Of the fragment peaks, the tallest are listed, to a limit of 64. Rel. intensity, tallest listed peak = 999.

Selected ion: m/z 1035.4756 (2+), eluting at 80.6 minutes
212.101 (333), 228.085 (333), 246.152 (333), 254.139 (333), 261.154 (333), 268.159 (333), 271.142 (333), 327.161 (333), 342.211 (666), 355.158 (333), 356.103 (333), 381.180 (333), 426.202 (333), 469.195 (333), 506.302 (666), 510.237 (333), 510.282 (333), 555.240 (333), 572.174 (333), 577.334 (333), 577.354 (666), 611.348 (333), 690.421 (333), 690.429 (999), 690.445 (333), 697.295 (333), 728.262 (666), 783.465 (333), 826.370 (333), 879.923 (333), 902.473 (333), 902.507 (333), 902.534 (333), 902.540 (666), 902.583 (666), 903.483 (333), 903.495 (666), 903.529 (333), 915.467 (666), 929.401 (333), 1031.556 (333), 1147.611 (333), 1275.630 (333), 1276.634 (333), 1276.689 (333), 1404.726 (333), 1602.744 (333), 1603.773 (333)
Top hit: AAAGVS[Phospho]EEEDEPDIALFAR (almost certain, 99%)
Molecular formula: C85H133N22O36P
Theoretical neutral mass: 2068.8990 Da
Error: +18.2 ppm
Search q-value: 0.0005
Protein: RNA helicase (CHLRE_05g238900v5, A0A2K3DT16)
Location: 77-95
Organism: Chlamydomonas reinhardtii
Measured neutral mass: 2068.937 Da
Marked peaks: 246.15 y2 | 271.14 b4 | 506.30 y4 | 577.35 y5 | 690.43 y6 | 826.37 b9-98 | 879.92 y16-98^2 | 902.51 y8 | 1031.56 y9 | 1275.63 y11 | 1276.63 y11 M+1 | 1602.74 y14-98

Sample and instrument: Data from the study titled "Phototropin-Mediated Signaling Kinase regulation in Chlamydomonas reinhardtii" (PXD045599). Organism of origin: Chlamydomonas reinhardtii. Peptides were produced with trypsin as the protease. Spectra were acquired on TripleTOF 5600.